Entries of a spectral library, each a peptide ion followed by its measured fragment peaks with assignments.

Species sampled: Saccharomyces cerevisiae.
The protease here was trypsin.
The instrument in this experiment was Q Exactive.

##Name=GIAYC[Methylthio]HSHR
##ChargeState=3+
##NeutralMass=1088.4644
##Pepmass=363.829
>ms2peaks
795.447/3
685.265/18 (y(5))
684.414/19
667.387/4
613.290/2
600.333/3
570.372/10
563.302/3
536.267/10 (y(4))
488.268/4
487.298/4
470.753/3
460.185/8 (y(7)++)
424.667/4 (y(6)++)
401.216/5
400.267/5
399.208/13 (y(3))
398.228/11
397.734/9
389.714/3
389.221/2
343.135/8 (y(5)++)
337.521/3
334.623/2 (y(5)-NH3++)
334.195/2
312.178/4 (y(2))
307.150/3
302.652/3
292.128/6
288.655/3
287.063/3 (int. C[Methylthio]H)
268.637/7 (y(4)++)
260.194/4
251.047/6
249.159/12
244.165/5
235.107/6 (int. AY)
225.098/3 (int. HS)
207.112/19 (int. AY-CO)
192.101/2
187.144/3
181.096/10
181.061/2
175.119/18 (y(1))
173.128/6
171.112/8 (b(2))
158.092/2 (y(1)-NH3)
147.112/13
143.118/57 (a(2))
136.075/82 (immonium Y)
130.086/7
129.102/23
120.081/8
119.049/2
115.087/2
112.087/3 (immonium R-NH3)
110.071/14 (immonium H)
102.055/3
101.071/5
88.040/2
87.056/3
86.097/100 (immonium L/I)
84.081/21
84.045/9
ID confidence: 99%

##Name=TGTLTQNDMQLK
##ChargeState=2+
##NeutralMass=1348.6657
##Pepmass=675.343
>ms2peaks
1233.631/7
1090.546/8 (y(9))
1036.494/32
1034.483/26
978.460/31
977.473/58 (y(8))
876.419/21 (y(7))
859.401/11 (y(7)-NH3)
857.442/22
840.423/8
748.364/29 (y(6))
743.369/8
729.388/76
519.295/11 (y(4))
503.287/6
454.298/6
355.196/8 (b(4)-H2O)
327.203/8
315.166/38
288.202/8
260.196/11 (y(2))
260.125/37 (b(3))
251.149/10
242.113/31 (b(3)-H2O)
229.154/8
226.154/10
223.155/8
216.099/6
214.119/10
202.082/100
201.122/7
187.144/7
185.127/7
185.056/7
175.119/19
169.133/9
159.076/18 (b(2))
147.113/19 (y(1))
136.076/8
130.086/9 (y(1)-NH3)
129.102/29 (y(1)-H2O)
120.081/6
110.071/26
101.071/7 (immonium Q)
97.479/22
ID confidence: 99%

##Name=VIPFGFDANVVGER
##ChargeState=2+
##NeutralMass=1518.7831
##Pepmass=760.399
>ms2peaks
1307.628/46 (y(12))
1211.564/22
1210.577/42 (y(11))
1086.512/21
1063.512/100 (y(10))
1006.480/7 (y(9))
860.413/8
859.423/38 (y(8))
787.394/5
744.400/36 (y(7))
673.357/6 (y(6))
654.320/17 (y(12)++)
501.275/8
460.250/5 (y(4))
421.221/8
389.182/5
388.189/6
361.184/9 (y(3))
302.148/22 (int. PFG)
248.660/5
245.128/31 (int. PF)
229.118/4
217.133/67 (int. PF-CO)
215.137/6
213.159/7 (b(2))
201.123/6
187.143/17
185.165/27 (a(2))
185.128/4
183.148/14
183.112/5
175.118/14 (y(1))
159.113/7
159.091/4
147.112/6
136.075/22
129.102/15
120.081/42 (immonium F)
110.071/14
ID confidence: 99%